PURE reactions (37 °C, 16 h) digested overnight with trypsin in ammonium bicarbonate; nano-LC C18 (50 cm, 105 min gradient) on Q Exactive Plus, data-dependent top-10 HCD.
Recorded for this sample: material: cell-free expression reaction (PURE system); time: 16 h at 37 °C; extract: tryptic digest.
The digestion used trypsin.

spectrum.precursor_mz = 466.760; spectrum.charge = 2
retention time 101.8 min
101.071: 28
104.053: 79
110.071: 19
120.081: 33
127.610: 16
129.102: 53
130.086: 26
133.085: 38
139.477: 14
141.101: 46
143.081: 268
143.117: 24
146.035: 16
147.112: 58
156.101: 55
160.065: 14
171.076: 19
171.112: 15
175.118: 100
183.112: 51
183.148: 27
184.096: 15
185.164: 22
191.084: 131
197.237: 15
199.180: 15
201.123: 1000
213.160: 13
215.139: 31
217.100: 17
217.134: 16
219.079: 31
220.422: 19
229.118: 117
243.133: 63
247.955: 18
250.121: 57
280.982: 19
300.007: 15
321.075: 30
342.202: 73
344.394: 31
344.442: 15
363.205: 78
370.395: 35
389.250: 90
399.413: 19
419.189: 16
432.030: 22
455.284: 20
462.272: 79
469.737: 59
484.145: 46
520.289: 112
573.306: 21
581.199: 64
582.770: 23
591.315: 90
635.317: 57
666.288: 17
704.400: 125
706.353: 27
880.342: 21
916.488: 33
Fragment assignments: y1 (147.11), y2 (250.12), y3 (363.21), y4 (462.27), y5 (591.32), y6 (704.40), b2 (229.12), b3 (342.20), y1-H2O (129.10), y1-NH3 (130.09), y5-H2O (573.31), a2 (201.12), int. VI-CO (185.16), int. VI (213.16), int. LE-CO (215.14), int. IC (217.10), int. LE (243.13), int. ILEV (455.28)
Suggested sequence: DILEVICK (0.99)
PTMs: none | Elemental formula: C41H73N9O13S | Monoisotopic mass: 931.5049 Da | Backbone bonds with an ion: 6 of 7 | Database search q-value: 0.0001 | Protein match: Cell division topological specificity factor (minE, P0A736) | Protein positions: 45-52 | Observed mass: 931.505 Da